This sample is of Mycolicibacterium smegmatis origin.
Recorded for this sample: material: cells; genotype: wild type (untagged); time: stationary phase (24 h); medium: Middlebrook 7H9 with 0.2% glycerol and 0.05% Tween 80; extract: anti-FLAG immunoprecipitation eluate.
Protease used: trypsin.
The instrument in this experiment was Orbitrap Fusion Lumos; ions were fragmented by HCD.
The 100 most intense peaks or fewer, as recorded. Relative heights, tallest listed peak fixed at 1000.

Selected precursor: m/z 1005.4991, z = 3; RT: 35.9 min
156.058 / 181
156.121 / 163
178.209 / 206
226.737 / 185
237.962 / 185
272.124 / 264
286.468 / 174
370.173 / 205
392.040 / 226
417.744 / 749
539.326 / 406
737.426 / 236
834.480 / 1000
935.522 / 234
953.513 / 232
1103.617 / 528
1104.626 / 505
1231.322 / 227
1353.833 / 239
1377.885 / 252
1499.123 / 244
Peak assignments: 539.326 [y5+], 737.426 [y7+], 834.480 [y8+], 417.744 [y8++], 935.522 [y9+], 1103.617 [y11+], 272.124 [b3-H2O+], 370.173 [internal-SPAN], 1104.626 [y11+ isotope]
Leading candidate: TSTVNPQSAQADSAPSPANSPATPPTPPGLR, tentative, 60%
Precursor neutral mass: 3013.475 Da